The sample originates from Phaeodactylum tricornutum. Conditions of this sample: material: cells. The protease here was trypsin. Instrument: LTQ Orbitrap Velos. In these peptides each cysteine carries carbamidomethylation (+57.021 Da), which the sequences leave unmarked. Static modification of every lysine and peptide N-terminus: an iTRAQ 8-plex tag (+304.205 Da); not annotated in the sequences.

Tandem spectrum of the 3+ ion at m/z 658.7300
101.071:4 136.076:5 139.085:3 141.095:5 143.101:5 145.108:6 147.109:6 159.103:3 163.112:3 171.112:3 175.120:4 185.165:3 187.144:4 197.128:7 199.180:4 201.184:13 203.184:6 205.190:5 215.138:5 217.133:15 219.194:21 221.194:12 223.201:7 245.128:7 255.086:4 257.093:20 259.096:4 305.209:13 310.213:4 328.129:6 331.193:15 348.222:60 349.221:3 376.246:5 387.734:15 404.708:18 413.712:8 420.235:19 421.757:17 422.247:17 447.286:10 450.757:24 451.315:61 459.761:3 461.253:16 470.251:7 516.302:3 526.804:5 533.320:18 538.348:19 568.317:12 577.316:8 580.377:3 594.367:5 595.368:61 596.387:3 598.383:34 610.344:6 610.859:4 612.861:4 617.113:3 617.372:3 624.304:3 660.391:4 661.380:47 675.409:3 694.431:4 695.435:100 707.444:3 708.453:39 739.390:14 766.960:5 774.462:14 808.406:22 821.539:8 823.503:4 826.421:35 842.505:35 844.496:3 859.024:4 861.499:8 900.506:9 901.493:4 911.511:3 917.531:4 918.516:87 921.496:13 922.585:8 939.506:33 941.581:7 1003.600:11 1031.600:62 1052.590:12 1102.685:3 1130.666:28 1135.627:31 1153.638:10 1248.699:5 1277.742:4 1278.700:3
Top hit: AAYESILTIIGSK (confidence 99%)
Molecular formula: C76[13C]14H152N20[15N]2O26
Calculated monoisotopic mass: 1973.1659 Da
Precursor mass error: +1.2 ppm
Explained intensity: 30%
Cleavages seen: 12 of 12
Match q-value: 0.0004
Protein: Uncharacterized protein (PTTT1_LOCUS24469, A0A8J9X2S0)
Taxon: Phaeodactylum tricornutum
Observed mass: 1973.168 Da
What each peak is: 136.076: imm Y, 305.209: cleaved tag, 376.246: b1, 447.286: b2, 451.315: y1, 538.348: y2, 595.368: y3, 610.344: b3, 708.453: y4, 739.390: b4, 808.406: b5-H2O, 821.539: y5, 826.421: b5, 911.511: a6, 921.496: b6-H2O, 922.585: y6, 939.506: b6, 1052.590: b7, 1135.627: b8-H2O, 1153.638: b8, 1248.699: b9-H2O